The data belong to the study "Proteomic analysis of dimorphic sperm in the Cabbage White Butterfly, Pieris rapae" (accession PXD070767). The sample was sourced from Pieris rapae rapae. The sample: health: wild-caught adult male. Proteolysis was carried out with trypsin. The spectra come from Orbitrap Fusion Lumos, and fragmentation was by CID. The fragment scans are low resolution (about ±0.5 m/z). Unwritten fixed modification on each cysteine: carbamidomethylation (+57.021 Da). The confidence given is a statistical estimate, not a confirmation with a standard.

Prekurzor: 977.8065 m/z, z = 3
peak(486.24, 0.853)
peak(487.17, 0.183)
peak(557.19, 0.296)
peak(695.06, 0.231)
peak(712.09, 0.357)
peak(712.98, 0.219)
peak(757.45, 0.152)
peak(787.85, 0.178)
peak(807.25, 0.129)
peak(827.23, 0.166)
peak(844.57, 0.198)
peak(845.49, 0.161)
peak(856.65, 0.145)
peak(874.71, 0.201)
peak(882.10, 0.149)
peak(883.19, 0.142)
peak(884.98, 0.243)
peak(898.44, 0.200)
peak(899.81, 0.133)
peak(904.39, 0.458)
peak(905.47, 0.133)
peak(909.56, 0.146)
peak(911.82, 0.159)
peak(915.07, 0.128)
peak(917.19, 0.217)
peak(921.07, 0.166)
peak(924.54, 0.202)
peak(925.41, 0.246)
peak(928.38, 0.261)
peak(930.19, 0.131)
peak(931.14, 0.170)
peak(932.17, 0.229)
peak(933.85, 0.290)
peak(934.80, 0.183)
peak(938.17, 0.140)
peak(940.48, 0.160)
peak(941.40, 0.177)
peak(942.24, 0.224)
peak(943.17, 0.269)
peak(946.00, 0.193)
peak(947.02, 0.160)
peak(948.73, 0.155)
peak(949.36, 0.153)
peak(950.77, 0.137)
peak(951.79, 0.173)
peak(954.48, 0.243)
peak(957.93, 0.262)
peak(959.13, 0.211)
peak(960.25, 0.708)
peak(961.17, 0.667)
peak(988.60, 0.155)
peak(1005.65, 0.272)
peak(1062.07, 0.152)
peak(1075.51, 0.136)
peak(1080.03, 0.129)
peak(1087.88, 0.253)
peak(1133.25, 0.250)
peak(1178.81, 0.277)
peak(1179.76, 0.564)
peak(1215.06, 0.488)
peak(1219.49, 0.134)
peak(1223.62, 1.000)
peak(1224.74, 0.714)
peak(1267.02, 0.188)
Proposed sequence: DANVSGNGNVFYNNFVDSLFSLAPELK 90%
Modifications: none | Chemical formula: C132H195N33O43 | Calculated monoisotopic mass: 2930.4087 Da | Mass error: -3.7 ppm | Share of listed intensity explained: 19% | Backbone bonds with an ion: 9 of 26 | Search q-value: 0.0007 | Order taken from the database: D1-V10, Y12-F15, D17-S18, S21-L22, P24-K27
Assignments:
peak(486.24, 0.853) (y4)
peak(487.17, 0.183) (?)
peak(557.19, 0.296) (y5)
peak(695.06, 0.231) (?)
peak(712.09, 0.357) (?)
peak(712.98, 0.219) (?)
peak(757.45, 0.152) (y7)
peak(787.85, 0.178) (?)
peak(807.25, 0.129) (b15^2)
peak(827.23, 0.166) (?)
peak(844.57, 0.198) (?)
peak(845.49, 0.161) (?)
peak(856.65, 0.145) (?)
peak(874.71, 0.201) (?)
peak(882.10, 0.149) (?)
peak(883.19, 0.142) (?)
peak(884.98, 0.243) (?)
peak(898.44, 0.200) (?)
peak(899.81, 0.133) (?)
peak(904.39, 0.458) (y8)
peak(905.47, 0.133) (y8 isotope)
peak(909.56, 0.146) (?)
peak(911.82, 0.159) (?)
peak(915.07, 0.128) (?)
peak(917.19, 0.217) (?)
peak(921.07, 0.166) (?)
peak(924.54, 0.202) (?)
peak(925.41, 0.246) (?)
peak(928.38, 0.261) (b10)
peak(930.19, 0.131) (?)
peak(931.14, 0.170) (?)
peak(932.17, 0.229) (?)
peak(933.85, 0.290) (?)
peak(934.80, 0.183) (?)
peak(938.17, 0.140) (?)
peak(940.48, 0.160) (?)
peak(941.40, 0.177) (?)
peak(942.24, 0.224) (?)
peak(943.17, 0.269) (?)
peak(946.00, 0.193) (?)
peak(947.02, 0.160) (?)
peak(948.73, 0.155) (?)
peak(949.36, 0.153) (?)
peak(950.77, 0.137) (?)
peak(951.79, 0.173) (?)
peak(954.48, 0.243) (?)
peak(957.93, 0.262) (b18^2)
peak(959.13, 0.211) (?)
peak(960.25, 0.708) (?)
peak(961.17, 0.667) (?)
peak(988.60, 0.155) (?)
peak(1005.65, 0.272) (?)
peak(1062.07, 0.152) (?)
peak(1075.51, 0.136) (b11)
peak(1080.03, 0.129) (?)
peak(1087.88, 0.253) (b20^2)
peak(1133.25, 0.250) (?)
peak(1178.81, 0.277) (?)
peak(1179.76, 0.564) (?)
peak(1215.06, 0.488) (?)
peak(1219.49, 0.134) (y11)
peak(1223.62, 1.000) (?)
peak(1224.74, 0.714) (?)
peak(1267.02, 0.188) (?)